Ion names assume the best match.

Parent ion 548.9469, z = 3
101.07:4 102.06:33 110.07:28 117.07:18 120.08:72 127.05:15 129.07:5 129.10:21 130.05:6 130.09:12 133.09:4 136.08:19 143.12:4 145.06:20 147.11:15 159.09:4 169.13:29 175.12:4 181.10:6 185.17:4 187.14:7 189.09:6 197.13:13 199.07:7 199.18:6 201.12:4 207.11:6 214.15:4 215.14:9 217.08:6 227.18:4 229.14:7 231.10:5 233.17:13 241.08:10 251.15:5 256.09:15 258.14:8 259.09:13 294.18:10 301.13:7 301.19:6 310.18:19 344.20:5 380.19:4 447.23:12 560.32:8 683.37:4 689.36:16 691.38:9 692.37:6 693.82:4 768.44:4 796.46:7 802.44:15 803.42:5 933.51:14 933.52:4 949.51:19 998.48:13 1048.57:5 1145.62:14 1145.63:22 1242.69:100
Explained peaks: y(1) = 147.11; y(2) = 310.18; y(3) = 447.23; y(4) = 560.32; y(5) = 689.36; y(6) = 802.44; y(7) = 949.51; y(8) = 1048.57; y(9) = 1145.63; y(10) = 1242.69; b(2) = 145.06; y(1)-H2O = 129.10; y(1)-NH3 = 130.09; b(2)-H2O = 127.05; b(3)-H2O = 256.09; a(2) = 117.07; PV-CO internal = 169.13; SE-CO internal = 189.09; PV internal = 197.13; SE-H2O internal = 199.07; SE internal = 217.08; EE-CO internal = 231.10; EE-H2O internal = 241.08; LH internal = 251.15; EE internal = 259.09; PPV internal = 294.18; HY internal = 301.13; PVF internal = 344.20; ELH internal = 380.19; PPVFLE internal = 683.37; E immonium = 102.06; H immonium = 110.07; F immonium = 120.08; Y immonium = 136.08
Candidates, best first:
- GSEEPPVFLELHYK (99%)
Mods: none; Molecular formula: C77H113N17O23; Error: -0.4 ppm; Matched intensity: 76%; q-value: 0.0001; From protein: Cytosol aminopeptidase (lap3, A2BIC6); Position in protein: 252-265; Residues whose order the peaks leave open: G1-S2

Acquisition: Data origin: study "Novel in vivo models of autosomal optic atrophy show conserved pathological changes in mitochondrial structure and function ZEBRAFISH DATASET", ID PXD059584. In terms of species, the sample is from Danio rerio. Sample details: material: larval heads. The digestion used trypsin. The peptides were measured on Q Exactive. Fragment peaks have been charge-reduced to 1+ wherever their charge could be determined.